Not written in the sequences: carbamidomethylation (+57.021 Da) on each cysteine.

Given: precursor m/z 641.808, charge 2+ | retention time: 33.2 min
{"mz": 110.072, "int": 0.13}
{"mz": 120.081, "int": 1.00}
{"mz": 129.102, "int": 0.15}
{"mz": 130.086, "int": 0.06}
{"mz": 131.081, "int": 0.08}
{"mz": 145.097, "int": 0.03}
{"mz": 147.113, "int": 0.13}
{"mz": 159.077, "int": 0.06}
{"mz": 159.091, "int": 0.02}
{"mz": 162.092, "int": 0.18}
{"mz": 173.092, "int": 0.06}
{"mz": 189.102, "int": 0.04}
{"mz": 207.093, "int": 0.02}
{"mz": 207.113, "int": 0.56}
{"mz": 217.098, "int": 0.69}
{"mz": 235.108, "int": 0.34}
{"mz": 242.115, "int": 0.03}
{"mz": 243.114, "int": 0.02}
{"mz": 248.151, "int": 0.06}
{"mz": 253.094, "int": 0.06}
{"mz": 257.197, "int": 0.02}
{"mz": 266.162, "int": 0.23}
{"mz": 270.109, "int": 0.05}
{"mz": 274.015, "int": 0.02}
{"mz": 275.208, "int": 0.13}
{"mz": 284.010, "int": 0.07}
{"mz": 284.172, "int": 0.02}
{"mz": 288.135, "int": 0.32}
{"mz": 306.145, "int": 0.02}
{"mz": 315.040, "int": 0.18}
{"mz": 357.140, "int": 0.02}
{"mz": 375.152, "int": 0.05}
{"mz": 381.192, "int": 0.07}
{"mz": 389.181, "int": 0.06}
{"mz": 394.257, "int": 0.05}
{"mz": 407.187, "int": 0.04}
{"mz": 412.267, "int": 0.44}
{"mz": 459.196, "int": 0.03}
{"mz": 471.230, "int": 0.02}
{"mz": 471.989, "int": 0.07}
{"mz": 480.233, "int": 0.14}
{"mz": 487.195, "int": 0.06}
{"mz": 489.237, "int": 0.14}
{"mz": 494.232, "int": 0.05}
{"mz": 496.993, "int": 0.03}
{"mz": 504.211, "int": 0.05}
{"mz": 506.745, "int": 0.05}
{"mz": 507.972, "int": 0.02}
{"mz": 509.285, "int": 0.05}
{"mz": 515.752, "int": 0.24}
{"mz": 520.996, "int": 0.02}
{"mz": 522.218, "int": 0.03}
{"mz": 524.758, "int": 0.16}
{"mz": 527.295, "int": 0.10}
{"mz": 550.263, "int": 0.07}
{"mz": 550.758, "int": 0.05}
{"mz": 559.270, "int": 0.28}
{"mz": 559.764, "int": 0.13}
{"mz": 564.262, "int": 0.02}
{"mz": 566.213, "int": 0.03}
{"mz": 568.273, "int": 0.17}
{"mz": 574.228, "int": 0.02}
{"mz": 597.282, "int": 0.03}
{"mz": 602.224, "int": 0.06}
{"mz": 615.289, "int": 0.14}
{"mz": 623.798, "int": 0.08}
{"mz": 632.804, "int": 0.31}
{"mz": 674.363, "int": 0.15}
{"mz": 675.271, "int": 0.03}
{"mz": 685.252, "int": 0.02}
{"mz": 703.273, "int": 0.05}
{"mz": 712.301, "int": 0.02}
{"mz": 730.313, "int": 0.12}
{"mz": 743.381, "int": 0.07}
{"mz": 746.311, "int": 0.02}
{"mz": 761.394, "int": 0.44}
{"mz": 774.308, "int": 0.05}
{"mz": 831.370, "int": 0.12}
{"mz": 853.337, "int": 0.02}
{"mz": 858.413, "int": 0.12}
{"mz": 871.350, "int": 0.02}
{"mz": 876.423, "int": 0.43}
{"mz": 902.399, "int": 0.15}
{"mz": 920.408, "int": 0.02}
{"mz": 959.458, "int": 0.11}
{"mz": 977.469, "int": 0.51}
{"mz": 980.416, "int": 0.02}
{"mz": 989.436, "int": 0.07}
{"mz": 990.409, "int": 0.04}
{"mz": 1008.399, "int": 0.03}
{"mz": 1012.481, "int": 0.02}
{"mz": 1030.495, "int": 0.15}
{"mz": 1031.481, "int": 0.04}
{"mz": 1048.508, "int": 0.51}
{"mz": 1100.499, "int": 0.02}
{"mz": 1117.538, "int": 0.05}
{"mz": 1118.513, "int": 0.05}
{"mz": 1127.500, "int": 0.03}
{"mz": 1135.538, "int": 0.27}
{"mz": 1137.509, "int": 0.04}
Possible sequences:
  FSATDSFDHKK (0.99)
Modifications: none
Calculated monoisotopic mass: 1281.5990 Da
Bonds covered: 10 of 10
Neutral mass: 1281.601 Da
Residues the ladder does not order: none
Identified fragments: y1 at 147.113, y2 at 275.208, y3 at 412.267, y4 at 527.295, y5 at 674.363, y6 at 761.394, y7 at 876.423, y8 at 977.469, y8++ at 489.237, y9 at 1048.508, y9++ at 524.758, y10 at 1135.538, y10++ at 568.273, b2 at 235.108, b3 at 306.145, b5 at 522.218, b8 at 871.350, b9 at 1008.399, y1-H2O at 129.102, y1-NH3 at 130.086, y2-H2O at 257.197, y3-H2O at 394.257, y4-H2O at 509.285, y6-H2O at 743.381, y7-H2O at 858.413, y8-H2O at 959.458, y8-H2O++ at 480.233, y9-H2O at 1030.495, y9-NH3 at 1031.481, y9-H2O++ at 515.752, y10-H2O at 1117.538, y10-NH3 at 1118.513, y10-H2O++ at 559.270, y10-NH3++ at 559.764, b2-H2O at 217.098, b3-H2O at 288.135, b4-H2O at 389.181, b5-H2O at 504.211, b8-H2O at 853.337, a2 at 207.113, a9 at 980.416, precursor-H2O++ at 632.804, int(SA-CO) at 131.081, int(AT-CO) at 145.097, int(SA) at 159.077, int(AT) at 173.092, int(DH) at 253.094, int(HK) at 266.162, int(SATD) at 375.152, int(SFDH) at 487.195, immonium H at 110.072, immonium F at 120.081

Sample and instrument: The biological source of the sample is Homo sapiens. Fragmentation was carried out by HCD.